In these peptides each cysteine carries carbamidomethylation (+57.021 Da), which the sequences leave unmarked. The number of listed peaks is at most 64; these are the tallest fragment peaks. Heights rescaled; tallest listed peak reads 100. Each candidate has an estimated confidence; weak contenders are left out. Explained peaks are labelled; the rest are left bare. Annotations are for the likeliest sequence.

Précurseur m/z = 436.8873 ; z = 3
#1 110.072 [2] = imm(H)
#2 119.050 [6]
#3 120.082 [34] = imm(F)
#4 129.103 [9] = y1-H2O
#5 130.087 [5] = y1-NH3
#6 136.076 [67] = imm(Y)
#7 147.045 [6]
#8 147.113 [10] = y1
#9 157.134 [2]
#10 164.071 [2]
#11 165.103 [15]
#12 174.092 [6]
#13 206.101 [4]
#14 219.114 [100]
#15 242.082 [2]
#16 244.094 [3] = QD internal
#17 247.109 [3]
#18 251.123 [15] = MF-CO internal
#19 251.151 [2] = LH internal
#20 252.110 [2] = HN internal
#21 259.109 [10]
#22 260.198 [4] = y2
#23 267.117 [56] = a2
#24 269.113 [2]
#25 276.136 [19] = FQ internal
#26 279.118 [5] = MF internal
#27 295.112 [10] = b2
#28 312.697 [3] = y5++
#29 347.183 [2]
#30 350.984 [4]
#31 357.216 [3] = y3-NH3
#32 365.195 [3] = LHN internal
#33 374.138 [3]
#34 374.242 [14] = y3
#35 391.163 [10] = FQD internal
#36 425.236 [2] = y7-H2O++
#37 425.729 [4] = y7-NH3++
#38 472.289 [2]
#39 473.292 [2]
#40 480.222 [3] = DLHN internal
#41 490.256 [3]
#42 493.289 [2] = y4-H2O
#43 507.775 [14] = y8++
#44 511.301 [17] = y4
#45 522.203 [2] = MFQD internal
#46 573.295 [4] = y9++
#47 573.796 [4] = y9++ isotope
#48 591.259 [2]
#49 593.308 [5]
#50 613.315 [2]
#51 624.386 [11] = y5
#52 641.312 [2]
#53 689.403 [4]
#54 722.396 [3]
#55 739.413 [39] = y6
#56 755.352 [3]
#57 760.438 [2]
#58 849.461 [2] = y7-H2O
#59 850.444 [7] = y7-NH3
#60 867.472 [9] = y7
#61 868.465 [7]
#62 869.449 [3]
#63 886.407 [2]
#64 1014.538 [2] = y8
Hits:
- YMFQDLHNLK [99%]
Modified residues: none; Calculated mass: 1307.6332 Da; Precursor mass error: +5.2 ppm; From protein: Leucine-rich repeat and immunoglobulin-like domain-containing nogo receptor-interacting protein 2 (LINGO2, Q7L985); Residues: 147-156; Observed mass: 1307.640 Da

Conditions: Organism: Homo sapiens. Fragmentation by HCD.